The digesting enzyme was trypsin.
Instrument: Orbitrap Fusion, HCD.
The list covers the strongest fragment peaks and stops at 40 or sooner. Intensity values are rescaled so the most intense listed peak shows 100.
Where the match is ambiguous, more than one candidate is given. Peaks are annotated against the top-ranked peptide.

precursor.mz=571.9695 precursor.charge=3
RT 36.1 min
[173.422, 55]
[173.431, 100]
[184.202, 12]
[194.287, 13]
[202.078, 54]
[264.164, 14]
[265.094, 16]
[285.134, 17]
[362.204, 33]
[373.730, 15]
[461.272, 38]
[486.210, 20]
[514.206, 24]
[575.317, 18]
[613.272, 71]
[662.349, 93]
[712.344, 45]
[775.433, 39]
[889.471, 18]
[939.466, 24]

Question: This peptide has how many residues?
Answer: Length: 17 residues.

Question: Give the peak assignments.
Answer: int(HF) (285.13); y4 (362.20); y5 (461.27); y6 (575.32); b6 (613.27); y7 (662.35); b7 (712.34); y8 (775.43); y9 (889.47); b9 (939.47)

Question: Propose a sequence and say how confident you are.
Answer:
1) VDGGHFVLNLSNVGGTK (prob. 0.99)

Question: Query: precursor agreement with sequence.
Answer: Theory gives m/z 571.9688; the error is then +1.2 ppm.

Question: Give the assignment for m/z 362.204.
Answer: Assignment for m/z 362.204: y4, i.e. the last 4 residues (GGTK), charge 1+.

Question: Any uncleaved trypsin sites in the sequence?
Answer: Zero missed sites.